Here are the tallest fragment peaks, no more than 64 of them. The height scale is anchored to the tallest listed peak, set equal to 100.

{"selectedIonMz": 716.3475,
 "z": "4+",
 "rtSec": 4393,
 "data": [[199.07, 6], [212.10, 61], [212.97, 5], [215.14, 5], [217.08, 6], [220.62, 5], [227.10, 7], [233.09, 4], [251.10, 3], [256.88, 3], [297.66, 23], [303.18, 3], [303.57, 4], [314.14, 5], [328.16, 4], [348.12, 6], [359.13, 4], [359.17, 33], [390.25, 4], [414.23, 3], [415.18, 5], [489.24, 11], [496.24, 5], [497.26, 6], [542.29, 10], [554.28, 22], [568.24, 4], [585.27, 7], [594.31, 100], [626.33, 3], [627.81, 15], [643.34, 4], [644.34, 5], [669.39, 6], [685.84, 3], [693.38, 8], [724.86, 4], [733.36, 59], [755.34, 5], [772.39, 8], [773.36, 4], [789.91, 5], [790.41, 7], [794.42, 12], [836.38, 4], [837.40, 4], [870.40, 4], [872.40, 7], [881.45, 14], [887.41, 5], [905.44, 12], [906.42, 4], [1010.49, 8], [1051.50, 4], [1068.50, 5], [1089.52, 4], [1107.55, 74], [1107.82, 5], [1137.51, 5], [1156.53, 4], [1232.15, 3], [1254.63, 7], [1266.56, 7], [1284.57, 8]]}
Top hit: LTQAQTFDYSEIPNFPESTVPGHAGR
Confidence: high
Theoretical neutral mass: 2861.3620 Da
Share of listed intensity explained: 85%
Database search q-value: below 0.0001
Residues the ladder does not order: L1-T2, Q3-A4, S10-E11, P13-N14, A24-R26
Peak assignments:
199.07  int(SE-H2O)
212.10  int(PN)
215.14  b2
217.08  int(SE)
220.62  y4^2
227.10  int(PE)
233.09  int(YS-H2O)
251.10  int(YS)
297.66  y6^2
303.18  y3
328.16  int(QAQ)
359.17  int(PNF)
414.23  b4
415.18  int(PEST)
489.24  y14^3
497.26  y5
542.29  b5
554.28  y11^2
585.27  int(PNFPE)
594.31  y6
627.81  y12^2
643.34  b6
693.38  y7
724.86  y14-NH3^2
733.36  y14^2
772.39  b7-H2O
789.91  y15^2
790.41  b7
794.42  y8
881.45  y9
887.41  b8-H2O
905.44  b8
1010.49  y10
1068.50  b9
1107.55  y11
1137.51  b10-H2O
1254.63  y12
1266.56  b11-H2O
1284.57  b11

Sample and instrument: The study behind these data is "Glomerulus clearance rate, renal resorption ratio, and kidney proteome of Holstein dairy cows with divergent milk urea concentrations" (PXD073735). The biological material was derived from Bos taurus. Experimental condition: strain: German Holstein; material: kidney cortex and medulla; medium: total mixed ration, 15% crude protein. Proteins were subjected to digestion with trypsin. Acquisition instrument: Q Exactive HF.